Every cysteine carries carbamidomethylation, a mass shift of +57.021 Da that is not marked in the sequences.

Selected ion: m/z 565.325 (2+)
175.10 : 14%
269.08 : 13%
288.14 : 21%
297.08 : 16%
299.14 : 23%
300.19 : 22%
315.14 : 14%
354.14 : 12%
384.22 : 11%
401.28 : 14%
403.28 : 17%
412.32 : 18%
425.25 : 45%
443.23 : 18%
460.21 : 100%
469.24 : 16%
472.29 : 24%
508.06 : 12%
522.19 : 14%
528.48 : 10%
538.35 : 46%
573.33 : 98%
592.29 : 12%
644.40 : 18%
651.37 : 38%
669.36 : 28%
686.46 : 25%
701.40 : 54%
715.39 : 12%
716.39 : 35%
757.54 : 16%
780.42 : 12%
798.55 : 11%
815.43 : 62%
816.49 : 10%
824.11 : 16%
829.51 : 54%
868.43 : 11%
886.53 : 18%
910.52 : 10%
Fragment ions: 175.10 is y1 +R | 288.14 is y2 +L | 401.28 is y3 +L | 472.29 is y4 +A | 573.33 is y5 +T | 644.40 is y6 +A | 701.40 is y7 +G | 815.43 is y8 +N | 315.14 is b4 | 384.22 is y3-NH3 | 910.52 is y9-H2O | 297.08 is b4-H2O | 469.24 is b6-NH3 | 816.49 is y8 isotope
Best match: GGSINGATALLR (99%)
Formula: C47H84N16O16 | Calculated mass: 1128.6251 Da | Explained intensity: 38% | Bonds covered: 8 of 11 | Neutral mass: 1128.635 Da | Order taken from the database: G1-I4

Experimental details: The sample was taken from Leishmania donovani. Deep proteome profiling of Leishmania donovani HU3 promastigotes used for proteogenomic re-annotation of the genome, including new protein-coding genes, N-terminal extensions and post-translational modifications. A single cultured sample was digested by different procedures (S-Trap or in-gel, trypsin or chymotrypsin) and analysed by LC-MS/MS; there are no experimental groups. Conditions of this sample: strain: HU3; material: promastigote cells; time: mid-logarithmic growth phase; medium: RPMI with 10% fetal bovine serum and hemin. Cleavage enzyme: trypsin. The instrument in this experiment was LTQ Orbitrap Velos. Fragment m/z values are accurate only to about 0.5.